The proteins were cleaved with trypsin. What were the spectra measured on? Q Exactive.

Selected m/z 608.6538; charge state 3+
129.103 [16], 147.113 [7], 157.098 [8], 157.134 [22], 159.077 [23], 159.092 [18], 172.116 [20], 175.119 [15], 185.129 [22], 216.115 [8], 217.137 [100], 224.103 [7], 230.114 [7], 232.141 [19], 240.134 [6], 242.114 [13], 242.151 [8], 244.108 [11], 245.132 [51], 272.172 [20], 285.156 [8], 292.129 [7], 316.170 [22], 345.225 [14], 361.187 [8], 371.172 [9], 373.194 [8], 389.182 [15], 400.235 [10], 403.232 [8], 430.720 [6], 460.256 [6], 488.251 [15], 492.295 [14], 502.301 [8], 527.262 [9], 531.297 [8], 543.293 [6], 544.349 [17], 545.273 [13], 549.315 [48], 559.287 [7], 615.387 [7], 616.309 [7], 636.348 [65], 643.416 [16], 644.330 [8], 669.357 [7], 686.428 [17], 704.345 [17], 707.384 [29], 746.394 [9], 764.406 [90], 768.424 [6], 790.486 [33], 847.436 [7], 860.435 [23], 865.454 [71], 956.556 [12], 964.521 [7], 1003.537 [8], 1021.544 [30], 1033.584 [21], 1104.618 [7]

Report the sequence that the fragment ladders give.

The precursor appears at m/z 608.6538 with charge 3+; its neutral mass is 1822.940 Da.

y series from the C-terminal end, starting value H2O + H+ (19.018):
y1 175.119: +156.101 = R
y2 232.141: +57.022 = G
y3 345.225: +113.084 = L/I
y4 492.295: +147.070 = F
y5 549.315: +57.020 = G
y6 636.348: +87.033 = S
y7 707.384: +71.036 = A
y8 764.406: +57.022 = G
y9 865.454: +101.048 = T
y10 964.521: +99.067 = V
y11 1021.544: +57.023 = G
MH+ - last y ion: 802.40 = unidentified residues

From a start of one proton (1.007), the b ions read from the N-terminal end:
b2 245.132: +244.125 = a gap that fits F + P, or L/I + M (order open)
b3 316.170: +71.038 = A
b? 704.345: +388.175 = unidentified residues
b? 860.435: +156.090 = a gap that fits R, or G + V (order open)

Between the cleavages of b 704.345 and y 1021.544, by the precursor mass: 99.07 = V

Sequence with mass gaps: [gap 244.125]A[gap 388.175]VGVTGASGFLGR. Mass does not tell L from I, so L stands for either.

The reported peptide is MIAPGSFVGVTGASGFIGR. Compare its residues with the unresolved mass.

MI weighs 244.125, for the gap of 244.125.
PGSF weighs 388.175, for the gap of 388.175.
Its calculated mass is 1822.940 Da, and the precursor gives 1822.940.

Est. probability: 0.99
Assigned peaks: y1 = 175.119; y2 = 232.141; y3 = 345.225; y4 = 492.295; y5 = 549.315; y6 = 636.348; y7 = 707.384; y8 = 764.406; y9 = 865.454; y10 = 964.521; y11 = 1021.544; b2 = 245.132; b3 = 316.170; b7 = 704.345; b9 = 860.435; y8-H2O = 746.394; y9-H2O = 847.436; y11-H2O = 1003.537; a2 = 217.137; VG-CO internal = 129.103; VG internal = 157.098; TG internal = 159.077; PGS-H2O internal = 224.103; TGA internal = 230.114; PGS internal = 242.114; GSF internal = 292.129; PGSF internal = 389.182; FVGV internal = 403.232; PGSFV internal = 488.251; PGSFVG internal = 545.273
Probably co-isolated: LAGWFVGQVLK (2+, m/z 609.36): y1 = 147.113; b2 = 185.129; b3 = 242.151; y5 = 544.349; y6 = 643.416; y7 = 790.486; y9 = 1033.584; y10 = 1104.618